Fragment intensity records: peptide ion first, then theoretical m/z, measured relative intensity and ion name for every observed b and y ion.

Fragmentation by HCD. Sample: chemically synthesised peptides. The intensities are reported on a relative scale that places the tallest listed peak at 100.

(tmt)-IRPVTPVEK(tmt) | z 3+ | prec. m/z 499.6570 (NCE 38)
[250.181 16] "b2^2+"
[298.708 3] "b3^2+"
[343.254 8] "b1"
[348.242 8] "b4^2+"
[351.223 32] "y4^2+"
[376.276 52] "y1"
[398.766 18] "b5^2+"
[401.747 4] "y5^2+"
[447.292 8] "b6^2+"
[496.826 14] "b7^2+"
[505.318 100] "y2"
[561.348 21] "b8^2+"
[577.858 4] "y8^2+"
[604.387 43] "y3"
[695.477 7] "b4"
[701.440 96] "y4"
[796.524 14] "b5"
[802.487 13] "y5"
[992.645 7] "b7"
[998.608 9] "y7"
[1121.688 7] "b8"

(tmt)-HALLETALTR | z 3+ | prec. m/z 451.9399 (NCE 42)
[175.119 23] "y1"
[184.118 12] "b1^2+"
[219.637 8] "b2^2+"
[276.167 10] "y2"
[367.229 79] "b1"
[389.251 12] "y3"
[438.266 100] "b2"
[460.288 17] "y4"
[551.350 40] "b3"
[561.336 27] "y5"
[664.434 4] "b4"
[690.378 18] "y6"
[793.477 1] "b5"
[803.462 7] "y7"

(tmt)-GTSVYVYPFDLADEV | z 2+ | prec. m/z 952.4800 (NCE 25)
[433.193 4] "y4"
[574.340 12] "b4"
[737.403 14] "b5"
[836.472 67] "b6"
[905.425 19] "y8"
[999.535 100] "b7"
[1068.488 17] "y9"
[1243.656 7] "b9"
[1358.683 8] "b10"
[1471.767 5] "b11"

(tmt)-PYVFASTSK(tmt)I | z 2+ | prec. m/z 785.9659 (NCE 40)
[327.223 4] "b1"
[489.360 19] "y2"
[490.286 100] "b2"
[576.392 25] "y3"
[589.355 66] "b3"
[677.440 20] "y4"
[720.419 7] "b9^2+"
[736.423 42] "b4"
[764.472 31] "y5"
[807.460 30] "b5"
[835.509 25] "y6"
[894.492 15] "b6"
[982.577 34] "y7"
[995.540 7] "b7"
[1081.646 10] "y8"
[1244.709 5] "y9"

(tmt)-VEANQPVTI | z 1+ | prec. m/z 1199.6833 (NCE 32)
[233.150 5] "y2"
[329.239 20] "b1"
[429.271 9] "y4"
[458.281 36] "b2"
[529.318 26] "b3"
[557.329 1] "y5"
[643.361 55] "b4"
[771.420 100] "b5"
[868.473 10] "b6"
[967.541 18] "b7"
[1068.589 9] "b8"

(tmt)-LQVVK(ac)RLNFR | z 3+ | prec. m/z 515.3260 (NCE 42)
[175.119 61] "y1"
[322.187 12] "y2"
[343.254 36] "b1"
[353.211 3] "y5^2+"
[420.281 1] "b5^2+"
[436.230 19] "y3"
[438.264 3] "y6^2+"
[471.313 100] "b2"
[487.798 5] "y7^2+"
[498.332 18] "b6^2+"
[537.333 8] "y8^2+"
[549.314 36] "y4"
[554.874 4] "b7^2+"
[570.381 56] "b3"
[601.362 19] "y9^2+"
[611.895 24] "b8^2+"
[669.450 22] "b4"
[685.430 11] "b9^2+"
[705.415 2] "y5"
[839.555 4] "b5"
[875.521 1] "y6"
[974.589 1] "y7"

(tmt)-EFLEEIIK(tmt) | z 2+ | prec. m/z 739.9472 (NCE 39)
[359.213 76] "b1"
[376.276 100] "y1"
[489.360 48] "y2"
[506.281 54] "b2"
[602.444 31] "y3"
[619.365 35] "b3"
[731.486 31] "y4"
[748.408 34] "b4"
[860.529 22] "y5"
[877.450 68] "b5"
[973.613 14] "y6"
[990.535 34] "b6"
[1103.619 12] "b7"
[1120.682 15] "y7"

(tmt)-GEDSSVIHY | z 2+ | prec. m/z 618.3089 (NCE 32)
[182.081 3] "y1"
[319.140 61] "y2"
[416.234 3] "b2"
[432.224 6] "y3"
[527.772 12] "b8^2+"
[531.261 14] "b3"
[618.293 47] "b4"
[705.325 48] "b5"
[804.394 100] "b6"
[917.478 93] "b7"

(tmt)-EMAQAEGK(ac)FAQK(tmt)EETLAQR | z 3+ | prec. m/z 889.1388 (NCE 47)
[175.119 46] "y1"
[303.178 8] "y2"
[359.213 100] "b1"
[374.215 8] "y3"
[487.299 12] "y4"
[490.253 54] "b2"
[561.290 39] "b3"
[588.346 17] "y5"
[689.349 34] "b4"
[717.389 9] "y6"
[760.386 15] "b5"
[846.432 5] "y7"
[889.429 10] "b6"
[946.450 7] "b7"
[1116.556 4] "b8"
[1263.624 2] "b9"
[1402.785 2] "y10"

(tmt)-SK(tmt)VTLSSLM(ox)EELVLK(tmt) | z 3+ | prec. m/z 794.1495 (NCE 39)
[317.202 4] "b1"
[337.734 8] "b2^2+"
[376.276 93] "y1"
[387.268 9] "b3^2+"
[415.781 5] "y5^2+"
[437.792 25] "b4^2+"
[489.360 100] "y2"
[494.334 27] "b5^2+"
[537.850 48] "b6^2+"
[581.366 82] "b7^2+"
[588.428 64] "y3"
[637.908 43] "b8^2+"
[674.460 8] "b2"
[701.512 36] "y4"
[711.426 20] "b9^2+"
[773.529 9] "b3"
[775.947 15] "b10^2+"
[830.555 22] "y5"
[840.468 25] "b11^2+"
[874.576 10] "b4"
[897.010 6] "b12^2+"
[959.597 25] "y6"
[987.660 12] "b5"
[1074.692 13] "b6"
[1161.724 12] "b7"
[1274.808 8] "b8"

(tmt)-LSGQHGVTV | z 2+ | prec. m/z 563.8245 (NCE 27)
[110.071 3] "immonium H"
[219.134 7] "y2"
[375.224 1] "y4"
[376.716 15] "b5^2+"
[405.227 76] "b6^2+"
[454.761 100] "b7^2+"
[505.285 41] "b8^2+"
[512.283 4] "y5"
[615.366 11] "b4"
[752.425 7] "b5"
[809.447 2] "b6"
[908.515 2] "b7"

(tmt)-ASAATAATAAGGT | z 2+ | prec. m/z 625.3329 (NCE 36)
[120.066 7] "y1"
[177.087 7] "y2"
[234.108 4] "y3"
[301.207 7] "b1"
[305.146 4] "y4"
[376.183 2] "y5"
[388.239 6] "b2"
[459.276 17] "b3"
[530.314 48] "b4"
[631.361 100] "b5"
[702.398 94] "b6"
[773.435 80] "b7"
[874.483 43] "b8"
[945.520 17] "b9"
[1016.557 17] "b10"
[1073.579 9] "b11"